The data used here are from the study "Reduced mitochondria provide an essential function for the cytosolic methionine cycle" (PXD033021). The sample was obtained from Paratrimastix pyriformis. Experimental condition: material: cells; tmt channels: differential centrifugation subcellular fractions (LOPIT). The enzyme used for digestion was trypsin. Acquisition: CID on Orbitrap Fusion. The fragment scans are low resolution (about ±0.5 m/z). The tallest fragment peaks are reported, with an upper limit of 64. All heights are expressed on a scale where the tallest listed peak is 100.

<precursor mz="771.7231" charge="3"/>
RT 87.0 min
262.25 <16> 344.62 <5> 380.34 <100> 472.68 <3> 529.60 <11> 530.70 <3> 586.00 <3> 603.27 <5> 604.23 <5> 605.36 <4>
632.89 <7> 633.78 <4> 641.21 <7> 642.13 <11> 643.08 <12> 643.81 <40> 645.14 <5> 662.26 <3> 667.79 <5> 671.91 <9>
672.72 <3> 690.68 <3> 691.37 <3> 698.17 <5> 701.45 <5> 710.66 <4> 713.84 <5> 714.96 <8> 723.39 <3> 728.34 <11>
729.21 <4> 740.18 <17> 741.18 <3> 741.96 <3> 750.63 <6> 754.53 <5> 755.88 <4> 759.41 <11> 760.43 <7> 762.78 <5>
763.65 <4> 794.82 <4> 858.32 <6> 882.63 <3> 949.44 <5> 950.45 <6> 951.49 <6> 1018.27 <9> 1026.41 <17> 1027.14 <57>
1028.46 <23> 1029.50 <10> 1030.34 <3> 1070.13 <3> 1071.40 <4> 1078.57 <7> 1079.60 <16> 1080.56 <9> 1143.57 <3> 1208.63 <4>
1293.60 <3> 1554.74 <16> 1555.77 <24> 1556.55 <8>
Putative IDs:
1) (+229.16)-GK(+229.16)DPSNIDGLC(+57.02)FSSDSR, probability 99%
Modified residues: a TMT 6/10/11-plex tag on the N-terminus, a TMT 6/10/11-plex tag on K2 and carbamidomethylation on C11
Monoisotopic mass: 2312.1473 Da
Precursor error: +0.1 ppm
Explained intensity: 45%
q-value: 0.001
Source protein: Autophagy-related protein 18d (PAPYR_11506, A0ABQ8U8H3)
Protein positions: 222-238
Residues the ladder does not order: G1-D3, P4-N6, F12-D15
Assignments:
262.25,y2
698.17,y6
858.32,y7
1028.46,y9
1143.57,y10
1554.74,y14
759.41,b3
380.34,b3^2+
529.60,b6^2+
586.00,b7^2+
643.81,b8^2+
671.91,b9^2+
728.34,b10^2+
1026.41,b15^2+
1070.13,b16^2+
1029.50,y9 13C